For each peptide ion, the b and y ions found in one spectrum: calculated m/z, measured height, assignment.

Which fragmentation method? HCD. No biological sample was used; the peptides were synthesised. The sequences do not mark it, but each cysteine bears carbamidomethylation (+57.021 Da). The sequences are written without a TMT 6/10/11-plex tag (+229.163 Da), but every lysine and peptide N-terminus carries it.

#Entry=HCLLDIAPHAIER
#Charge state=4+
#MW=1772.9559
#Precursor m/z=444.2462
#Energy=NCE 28
| mass | RelativeIntensity | Ion |
| --- | --- | --- |
| 175.119 | 0.14 | y1 |
| 184.118 | 0.11 | b1(2+) |
| 264.134 | 0.81 | b2(2+) |
| 304.162 | 0.06 | y2 |
| 313.174 | 0.39 | y5(2+) |
| 320.676 | 0.53 | b3(2+) |
| 361.701 | 1.00 | y6(2+) |
| 367.229 | 0.61 | b1 |
| 377.218 | 0.10 | b4(2+) |
| 378.880 | 0.02 | y10(3+) |
| 397.219 | 0.36 | y7(2+) |
| 417.246 | 0.21 | y3 |
| 429.567 | 0.08 | b9(3+) |
| 434.731 | 0.78 | b5(2+) |
| 453.246 | 0.03 | b10(3+) |
| 453.761 | 0.25 | y8(2+) |
| 469.919 | 0.05 | y12(3+) |
| 488.283 | 0.65 | y4 |
| 491.273 | 0.19 | b6(2+) |
| 511.275 | 0.55 | y9(2+) |
| 526.792 | 0.13 | b7(2+) |
| 527.260 | 0.67 | b2 |
| 567.817 | 0.50 | y10(2+) |
| 575.318 | 0.01 | b8(2+) |
| 624.359 | 0.04 | y11(2+) |
| 625.342 | 0.26 | y5 |
| 640.344 | 0.35 | b3 |
| 704.374 | 0.03 | y12(2+) |
| 722.394 | 0.91 | y6 |
| 753.428 | 0.02 | b4 |
| 793.432 | 0.24 | y7 |
| 868.455 | 0.09 | b5 |
| 906.516 | 0.06 | y8 |
| 1021.543 | 0.05 | y9 |
| 1052.576 | 0.02 | b7 |

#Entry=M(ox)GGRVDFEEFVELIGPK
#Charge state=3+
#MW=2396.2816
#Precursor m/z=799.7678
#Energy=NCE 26
| mass | RelativeIntensity | Ion |
| --- | --- | --- |
| 431.226 | 0.15 | b6(2+) |
| 473.328 | 0.46 | y2 |
| 530.350 | 1.00 | y3 |
| 633.803 | 0.08 | b9(2+) |
| 643.434 | 0.31 | y4 |
| 707.337 | 0.08 | b10(2+) |
| 756.518 | 0.15 | y5 |
| 756.871 | 0.23 | b11(2+) |
| 821.393 | 0.46 | b12(2+) |
| 877.935 | 0.77 | b13(2+) |
| 885.561 | 0.08 | y6 |
| 934.477 | 0.77 | b14(2+) |
| 962.987 | 0.46 | b15(2+) |

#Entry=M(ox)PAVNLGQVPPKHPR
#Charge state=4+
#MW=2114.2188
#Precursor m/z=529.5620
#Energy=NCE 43
| mass | RelativeIntensity | Ion |
| --- | --- | --- |
| 175.119 | 0.19 | y1 |
| 272.172 | 0.14 | y2 |
| 288.519 | 0.01 | y5(3+) |
| 320.870 | 0.04 | y6(3+) |
| 377.206 | 1.00 | b1 |
| 383.748 | 0.01 | y4(2+) |
| 409.231 | 0.04 | y3 |
| 432.274 | 0.18 | y5(2+) |
| 474.258 | 0.04 | b2 |
| 480.801 | 0.88 | y6(2+) |
| 530.335 | 0.19 | y7(2+) |
| 545.295 | 0.30 | b3 |
| 594.364 | 0.03 | y8(2+) |
| 622.875 | 0.19 | y9(2+) |
| 644.364 | 0.17 | b4 |
| 679.417 | 0.02 | y10(2+) |
| 736.438 | 0.02 | y11(2+) |
| 758.407 | 0.17 | b5 |
| 766.489 | 0.01 | y4 |
| 863.541 | 0.07 | y5 |
| 928.512 | 0.01 | b7 |
| 960.594 | 0.24 | y6 |
| 1059.662 | 0.02 | y7 |

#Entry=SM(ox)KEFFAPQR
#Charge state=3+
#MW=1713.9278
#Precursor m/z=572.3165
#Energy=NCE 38
| mass | RelativeIntensity | Ion |
| --- | --- | --- |
| 175.119 | 0.79 | y1 |
| 303.178 | 0.02 | y2 |
| 317.202 | 0.12 | b1 |
| 383.206 | 0.40 | y6(2+) |
| 400.230 | 0.21 | y3 |
| 411.251 | 0.03 | b3(2+) |
| 471.267 | 0.14 | y4 |
| 475.773 | 0.11 | b4(2+) |
| 549.307 | 0.16 | b5(2+) |
| 618.336 | 0.11 | y5 |
| 622.841 | 0.19 | b6(2+) |
| 626.356 | 1.00 | y8(2+) |
| 658.360 | 0.22 | b7(2+) |
| 699.874 | 0.01 | y9(2+) |
| 765.404 | 0.13 | y6 |
| 770.915 | 0.03 | b9(2+) |
| 894.447 | 0.05 | y7 |
| 1097.607 | 0.02 | b5 |
| 1251.705 | 0.02 | y8 |

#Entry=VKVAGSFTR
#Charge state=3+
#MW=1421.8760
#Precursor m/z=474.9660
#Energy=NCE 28
| mass | RelativeIntensity | Ion |
| --- | --- | --- |
| 175.119 | 0.79 | y1 |
| 329.239 | 0.21 | b1 |
| 343.752 | 0.36 | b2(2+) |
| 393.286 | 0.42 | b3(2+) |
| 428.805 | 0.36 | b4(2+) |
| 457.315 | 0.13 | b5(2+) |
| 500.831 | 0.75 | b6(2+) |
| 547.830 | 0.51 | y8(2+) |
| 567.289 | 0.18 | y5 |
| 574.366 | 0.83 | b7(2+) |
| 624.889 | 1.00 | b8(2+) |
| 638.326 | 0.16 | y6 |
| 737.394 | 0.11 | y7 |

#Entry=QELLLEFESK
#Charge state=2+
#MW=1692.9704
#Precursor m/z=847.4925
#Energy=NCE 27
| mass | RelativeIntensity | Ion |
| --- | --- | --- |
| 358.229 | 0.65 | b1 |
| 376.276 | 0.35 | y1 |
| 463.308 | 1.00 | y2 |
| 487.271 | 0.93 | b2 |
| 592.350 | 0.40 | y3 |
| 600.355 | 0.74 | b3 |
| 713.440 | 0.91 | b4 |
| 739.419 | 0.77 | y4 |
| 826.524 | 0.78 | b5 |
| 868.461 | 0.71 | y5 |
| 955.566 | 0.54 | b6 |
| 981.545 | 0.54 | y6 |
| 1094.630 | 0.34 | y7 |
| 1102.635 | 0.11 | b7 |
| 1207.714 | 0.22 | y8 |
| 1231.677 | 0.21 | b8 |
| 1318.709 | 0.05 | b9 |
| 1336.756 | 0.16 | y9 |

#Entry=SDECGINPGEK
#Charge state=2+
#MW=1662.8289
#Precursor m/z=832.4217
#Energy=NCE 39
| mass | RelativeIntensity | Ion |
| --- | --- | --- |
| 317.202 | 0.12 | b1 |
| 376.276 | 0.40 | y1 |
| 432.229 | 0.51 | b2 |
| 505.318 | 0.09 | y2 |
| 561.272 | 0.22 | b3 |
| 562.340 | 0.08 | y3 |
| 659.393 | 1.00 | y4 |
| 721.302 | 0.14 | b4 |
| 773.435 | 0.28 | y5 |
| 778.324 | 0.37 | b5 |
| 886.520 | 0.03 | y6 |
| 891.408 | 0.27 | b6 |
| 943.541 | 0.07 | y7 |
| 1005.451 | 0.43 | b7 |
| 1102.504 | 0.02 | b8 |
| 1103.572 | 0.04 | y8 |
| 1159.525 | 0.03 | b9 |
| 1232.614 | 0.04 | y9 |
| 1288.568 | 0.04 | b10 |
| 1347.641 | 0.01 | y10 |

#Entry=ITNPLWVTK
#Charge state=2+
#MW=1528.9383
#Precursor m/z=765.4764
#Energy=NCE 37
| mass | RelativeIntensity | Ion |
| --- | --- | --- |
| 343.254 | 0.85 | b1 |
| 376.276 | 0.58 | y1 |
| 444.302 | 0.59 | b2 |
| 477.323 | 0.93 | y2 |
| 486.808 | 0.02 | y6(2+) |
| 558.345 | 1.00 | b3 |
| 576.392 | 0.65 | y3 |
| 655.398 | 0.19 | b4 |
| 762.471 | 0.57 | y4 |
| 768.482 | 0.52 | b5 |
| 875.555 | 0.09 | y5 |
| 954.561 | 0.25 | b6 |
| 972.608 | 0.55 | y6 |
| 1053.629 | 0.13 | b7 |
| 1086.651 | 0.10 | y7 |
| 1154.677 | 0.05 | b8 |
| 1187.699 | 0.18 | y8 |

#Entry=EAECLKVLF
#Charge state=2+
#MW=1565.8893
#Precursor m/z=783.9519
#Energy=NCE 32
| mass | RelativeIntensity | Ion |
| --- | --- | --- |
| 279.170 | 0.01 | y2 |
| 359.213 | 0.24 | b1 |
| 430.250 | 0.10 | b2 |
| 559.292 | 0.17 | b3 |
| 595.336 | 0.70 | b6(2+) |
| 644.870 | 0.97 | b7(2+) |
| 701.412 | 1.00 | b8(2+) |
| 735.497 | 0.10 | y4 |
| 832.407 | 0.10 | b5 |
| 848.581 | 0.04 | y5 |
| 1008.611 | 0.10 | y6 |
| 1137.654 | 0.05 | y7 |
| 1208.691 | 0.12 | y8 |

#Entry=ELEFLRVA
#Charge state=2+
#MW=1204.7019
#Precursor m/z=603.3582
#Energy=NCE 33
| mass | RelativeIntensity | Ion |
| --- | --- | --- |
| 189.123 | 0.12 | y2 |
| 345.224 | 0.04 | y3 |
| 359.213 | 0.27 | b1 |
| 458.309 | 0.03 | y4 |
| 472.297 | 0.08 | b2 |
| 509.300 | 1.00 | b6(2+) |
| 558.834 | 0.20 | b7(2+) |
| 601.339 | 0.43 | b3 |
| 605.377 | 0.23 | y5 |
| 734.420 | 0.06 | y6 |
| 748.408 | 0.30 | b4 |
| 847.504 | 0.14 | y7 |
| 861.492 | 0.10 | b5 |

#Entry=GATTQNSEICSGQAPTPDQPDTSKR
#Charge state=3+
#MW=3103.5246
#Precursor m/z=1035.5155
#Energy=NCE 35
| mass | RelativeIntensity | Ion |
| --- | --- | --- |
| 175.119 | 0.16 | y1 |
| 266.692 | 0.02 | y2(2+) |
| 287.192 | 0.08 | b1 |
| 310.208 | 0.04 | y3(2+) |
| 358.229 | 0.15 | b2 |
| 360.732 | 0.51 | y4(2+) |
| 418.245 | 0.02 | y5(2+) |
| 459.276 | 0.24 | b3 |
| 466.772 | 0.18 | y6(2+) |
| 530.801 | 0.55 | y7(2+) |
| 560.324 | 0.23 | b4 |
| 619.409 | 0.06 | y3 |
| 636.841 | 0.39 | y9(2+) |
| 687.365 | 0.04 | y10(2+) |
| 688.383 | 0.39 | b5 |
| 720.457 | 0.39 | y4 |
| 735.891 | 0.29 | y11(2+) |
| 771.410 | 0.14 | y12(2+) |
| 802.426 | 0.35 | b6 |
| 835.484 | 0.06 | y5 |
| 863.950 | 0.03 | y14(2+) |
| 889.458 | 0.22 | b7 |
| 907.466 | 0.04 | y15(2+) |
| 932.536 | 0.29 | y6 |
| 987.481 | 0.03 | y16(2+) |
| 1018.500 | 1.00 | b8 |
| 1044.023 | 0.02 | y17(2+) |
| 1060.595 | 0.40 | y7 |
| 1131.584 | 0.54 | b9 |
| 1175.622 | 0.05 | y8 |
| 1272.675 | 0.39 | y9 |
| 1291.615 | 0.12 | b10 |
| 1373.722 | 0.06 | y10 |
| 1378.647 | 0.05 | b11 |
| 1435.668 | 0.10 | b12 |
| 1465.714 | 0.02 | b24(2+) |
| 1470.775 | 0.52 | y11 |
| 1541.812 | 0.12 | y12 |
| 1563.727 | 0.13 | b13 |
| 1634.764 | 0.10 | b14 |
| 1726.892 | 0.02 | y14 |
| 1813.924 | 0.01 | y15 |
| 1973.955 | 0.02 | y16 |

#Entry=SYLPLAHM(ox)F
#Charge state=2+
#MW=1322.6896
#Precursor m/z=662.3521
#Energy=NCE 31
| mass | RelativeIntensity | Ion |
| --- | --- | --- |
| 166.086 | 0.03 | y1 |
| 313.122 | 0.10 | y2 |
| 317.202 | 0.02 | b1 |
| 450.181 | 0.13 | y3 |
| 480.266 | 0.09 | b2 |
| 506.295 | 0.39 | b7(2+) |
| 521.218 | 0.04 | y4 |
| 579.813 | 0.23 | b8(2+) |
| 593.350 | 0.43 | b3 |
| 690.402 | 0.04 | b4 |
| 731.354 | 0.05 | y6 |
| 803.486 | 0.39 | b5 |
| 874.524 | 1.00 | b6 |
| 1011.582 | 0.07 | b7 |

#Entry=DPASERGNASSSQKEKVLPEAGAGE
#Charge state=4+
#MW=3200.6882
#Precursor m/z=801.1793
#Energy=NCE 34
| mass | RelativeIntensity | Ion |
| --- | --- | --- |
| 148.060 | 0.24 | y1 |
| 205.082 | 0.44 | y2 |
| 276.119 | 0.07 | y3 |
| 333.140 | 0.03 | y4 |
| 345.197 | 1.00 | b1 |
| 404.178 | 0.07 | y5 |
| 442.250 | 0.02 | b2 |
| 443.235 | 0.10 | b6(2+) |
| 513.287 | 0.07 | b3 |
| 528.767 | 0.03 | b8(2+) |
| 564.286 | 0.02 | b9(2+) |
| 600.319 | 0.03 | b4 |
| 625.330 | 0.03 | b14(3+) |
| 630.273 | 0.22 | y7 |
| 663.374 | 0.02 | y15(3+) |
| 668.345 | 0.08 | b15(3+) |
| 729.362 | 0.07 | b5 |
| 787.431 | 0.08 | b16(3+) |
| 820.453 | 0.15 | b17(3+) |
| 843.496 | 0.03 | y12(2+) |
| 858.148 | 0.15 | b18(3+) |
| 933.513 | 0.07 | b20(3+) |
| 953.173 | 0.07 | y24(3+) |
| 957.192 | 0.03 | b21(3+) |
| 976.199 | 0.03 | b22(3+) |
| 994.557 | 0.02 | y15(2+) |
| 1038.073 | 0.02 | y16(2+) |
| 1199.683 | 0.02 | y10 |